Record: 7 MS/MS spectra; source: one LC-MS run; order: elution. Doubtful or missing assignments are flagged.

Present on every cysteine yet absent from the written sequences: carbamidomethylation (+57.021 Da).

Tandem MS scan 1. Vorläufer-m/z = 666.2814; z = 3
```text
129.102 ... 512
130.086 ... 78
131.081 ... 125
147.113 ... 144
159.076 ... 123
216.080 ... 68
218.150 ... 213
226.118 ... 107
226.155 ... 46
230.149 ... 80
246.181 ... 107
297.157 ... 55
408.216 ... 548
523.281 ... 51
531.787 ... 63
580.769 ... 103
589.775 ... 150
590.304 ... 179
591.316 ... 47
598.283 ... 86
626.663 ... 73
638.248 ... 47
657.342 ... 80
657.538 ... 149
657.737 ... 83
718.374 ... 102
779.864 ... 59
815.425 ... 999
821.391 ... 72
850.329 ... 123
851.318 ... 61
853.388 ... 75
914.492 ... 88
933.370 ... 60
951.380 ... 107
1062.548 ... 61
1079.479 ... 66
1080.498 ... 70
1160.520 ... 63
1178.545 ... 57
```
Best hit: CMM[+15.9949]AQYNRHDSPEDVK
How sure: 75%
Also possible: CM[+15.9949]MAQYNRHDSPEDVK 10%
Labelled peaks (top candidate):
- y1-18, 129.102
- y1-17, 130.086
- y1, 147.113
- y2, 246.181
- y10-18^2+, 589.775
- y13^2+, 779.864
- b7-64, 851.318
- y14^2+, 853.388
- y10-18, 1178.545

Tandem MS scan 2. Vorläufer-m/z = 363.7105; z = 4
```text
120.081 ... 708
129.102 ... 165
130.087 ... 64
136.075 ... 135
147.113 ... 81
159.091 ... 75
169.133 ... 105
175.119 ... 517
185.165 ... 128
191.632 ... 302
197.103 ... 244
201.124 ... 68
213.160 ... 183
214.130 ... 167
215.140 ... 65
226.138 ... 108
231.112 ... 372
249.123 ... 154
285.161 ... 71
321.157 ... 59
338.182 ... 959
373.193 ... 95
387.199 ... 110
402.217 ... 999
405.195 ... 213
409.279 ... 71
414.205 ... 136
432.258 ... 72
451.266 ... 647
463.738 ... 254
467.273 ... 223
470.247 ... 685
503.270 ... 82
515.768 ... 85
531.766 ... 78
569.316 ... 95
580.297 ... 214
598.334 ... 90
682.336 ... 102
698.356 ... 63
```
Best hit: IVITVVEEHERK
How sure: 99%
Matched intensity: 18%; Bonds covered: 7 of 11; Organism: Mus musculus
Labelled peaks:
- y1-18, 129.102
- y1-17, 130.087
- y1, 147.113
- a2, 185.165
- b2, 213.160
- y4^2+, 285.161
- y6-18^2+, 405.195
- b4-18, 409.279
- y6^2+, 414.205
- y3, 432.258
- y7^2+, 463.738
- y4, 569.316
- y5, 698.356

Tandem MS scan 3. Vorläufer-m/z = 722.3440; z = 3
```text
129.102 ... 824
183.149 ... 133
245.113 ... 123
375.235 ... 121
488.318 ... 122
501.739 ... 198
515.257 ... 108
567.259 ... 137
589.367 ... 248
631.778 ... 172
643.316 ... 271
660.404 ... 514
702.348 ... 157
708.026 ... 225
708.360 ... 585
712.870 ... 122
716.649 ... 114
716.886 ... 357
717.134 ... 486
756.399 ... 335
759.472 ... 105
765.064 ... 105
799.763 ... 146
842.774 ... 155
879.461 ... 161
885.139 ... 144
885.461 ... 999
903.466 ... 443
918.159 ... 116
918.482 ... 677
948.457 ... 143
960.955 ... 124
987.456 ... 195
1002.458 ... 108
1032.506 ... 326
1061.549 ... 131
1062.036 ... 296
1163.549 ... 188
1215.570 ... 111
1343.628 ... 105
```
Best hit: RKPM[+15.9949]SQEEMEFIQRGGPE
How sure: 90%
Matched intensity: 35%; Bonds covered: 7 of 17
Labelled peaks:
- y2, 245.113
- b8^2+, 501.739
- y5, 515.257
- b9^2+, 567.259
- b10^2+, 631.778
- y6, 643.316
- y7, 756.399
- y8-18, 885.461
- y8, 903.466
- b16^2+, 960.955
- b8, 1002.458
- y9, 1032.506
- y10, 1163.549

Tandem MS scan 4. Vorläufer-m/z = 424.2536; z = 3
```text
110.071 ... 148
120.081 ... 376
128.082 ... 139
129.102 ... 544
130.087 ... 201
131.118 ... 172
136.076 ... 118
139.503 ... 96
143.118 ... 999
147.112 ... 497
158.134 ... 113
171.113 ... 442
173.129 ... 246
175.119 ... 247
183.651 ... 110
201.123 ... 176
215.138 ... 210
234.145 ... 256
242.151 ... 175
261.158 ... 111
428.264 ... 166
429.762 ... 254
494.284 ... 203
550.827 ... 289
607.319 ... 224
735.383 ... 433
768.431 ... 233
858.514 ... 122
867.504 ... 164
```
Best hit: GLLEAGRQLVSK
How sure: 90%
Matched intensity: 56%; Bonds covered: 5 of 11; Organism: Mus musculus
Labelled peaks:
- y1-18, 129.102
- y1-17, 130.087
- a2, 143.118
- y1, 147.112
- b2, 171.113
- y4-17^2+, 215.138
- y2, 234.145
- int(QL), 242.151
- y8^2+, 429.762
- y9^2+, 494.284
- y10^2+, 550.827
- y8, 858.514

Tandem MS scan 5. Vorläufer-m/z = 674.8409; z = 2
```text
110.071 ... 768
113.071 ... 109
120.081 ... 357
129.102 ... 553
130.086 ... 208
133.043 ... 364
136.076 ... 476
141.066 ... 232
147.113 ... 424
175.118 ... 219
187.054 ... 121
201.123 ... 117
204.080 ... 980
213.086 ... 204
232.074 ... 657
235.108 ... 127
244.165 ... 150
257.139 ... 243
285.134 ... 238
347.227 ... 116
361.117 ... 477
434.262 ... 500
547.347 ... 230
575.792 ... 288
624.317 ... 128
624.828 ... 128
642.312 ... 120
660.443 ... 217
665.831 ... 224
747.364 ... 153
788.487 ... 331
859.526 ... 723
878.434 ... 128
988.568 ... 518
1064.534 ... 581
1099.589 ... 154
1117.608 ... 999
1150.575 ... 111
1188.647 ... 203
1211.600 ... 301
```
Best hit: CAEEAQLISSLK
How sure: 99%
Matched intensity: 59%; Bonds covered: 9 of 11
Labelled peaks:
- y1-18, 129.102
- y1-17, 130.086
- a1, 133.043
- y1, 147.113
- int(IS), 201.123
- a2, 204.080
- b2, 232.074
- y3, 347.227
- b3, 361.117
- y4, 434.262
- y5, 547.347
- prec-18^2+, 665.831
- y7, 788.487
- y8, 859.526
- y9, 988.568
- y10-18, 1099.589
- y10, 1117.608
- y11, 1188.647

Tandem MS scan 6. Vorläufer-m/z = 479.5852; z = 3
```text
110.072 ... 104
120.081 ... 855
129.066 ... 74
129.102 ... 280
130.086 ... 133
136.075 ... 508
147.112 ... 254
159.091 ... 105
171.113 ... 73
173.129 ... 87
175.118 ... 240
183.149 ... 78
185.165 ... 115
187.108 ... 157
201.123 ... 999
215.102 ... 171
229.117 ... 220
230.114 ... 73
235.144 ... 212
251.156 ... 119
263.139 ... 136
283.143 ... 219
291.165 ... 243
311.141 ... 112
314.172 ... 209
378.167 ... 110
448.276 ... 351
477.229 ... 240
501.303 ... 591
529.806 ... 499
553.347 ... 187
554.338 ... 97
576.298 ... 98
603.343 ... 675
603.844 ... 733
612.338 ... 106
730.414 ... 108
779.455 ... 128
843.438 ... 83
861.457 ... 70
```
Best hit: VDVYVMTQPLSGK
How sure: 99%
Matched intensity: 35%; Bonds covered: 8 of 12; Organism: Mus musculus
Labelled peaks:
- y1-18, 129.102
- y1-17, 130.086
- immonium Y, 136.075
- y1, 147.112
- a2, 187.108
- b2, 215.102
- y5^2+, 251.156
- y3, 291.165
- b3, 314.172
- int(DVY), 378.167
- b4, 477.229
- y5, 501.303
- b5, 576.298
- y6-17, 612.338
- y7, 730.414
- y8-18, 843.438
- y8, 861.457

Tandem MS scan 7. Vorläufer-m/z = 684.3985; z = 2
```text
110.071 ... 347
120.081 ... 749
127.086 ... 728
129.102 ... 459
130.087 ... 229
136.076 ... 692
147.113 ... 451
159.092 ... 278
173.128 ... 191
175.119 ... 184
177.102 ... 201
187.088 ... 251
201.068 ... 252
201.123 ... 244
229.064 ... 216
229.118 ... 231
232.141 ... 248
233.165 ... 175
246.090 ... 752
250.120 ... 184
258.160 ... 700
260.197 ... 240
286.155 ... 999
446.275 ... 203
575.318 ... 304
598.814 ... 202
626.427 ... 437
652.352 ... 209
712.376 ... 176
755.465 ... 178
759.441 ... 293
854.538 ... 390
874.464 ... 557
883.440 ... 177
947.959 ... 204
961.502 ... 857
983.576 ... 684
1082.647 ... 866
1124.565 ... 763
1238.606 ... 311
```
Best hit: VWVEVEPVGLLK
How sure: 99%
Matched intensity: 37%; Bonds covered: 7 of 11; Organism: Mus musculus
Labelled peaks:
- y1-18, 129.102
- y1-17, 130.087
- y1, 147.113
- immonium W, 159.092
- a2, 258.160
- y2, 260.197
- b2, 286.155
- y6, 626.427
- y7, 755.465
- y8, 854.538
- y9, 983.576
- y10, 1082.647
Likely also present: MNYSDAIEWLK, charge 2, m/z 685.33; its peaks: b2 246.090, y3 446.275, y4 575.318, y6 759.441, y7 874.464, y8 961.502, y9 1124.565, y10 1238.606

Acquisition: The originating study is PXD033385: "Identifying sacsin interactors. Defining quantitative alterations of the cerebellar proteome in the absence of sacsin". Species listed for the study: Homo sapiens and Mus musculus. The sample: strain: C57BL/6; material: cerebellum; genotype: wild type; extract: whole tissue lysate (8 M urea); method: Orbitrap Exploris 480. Protease for the digest: trypsin. Fragmentation method: HCD.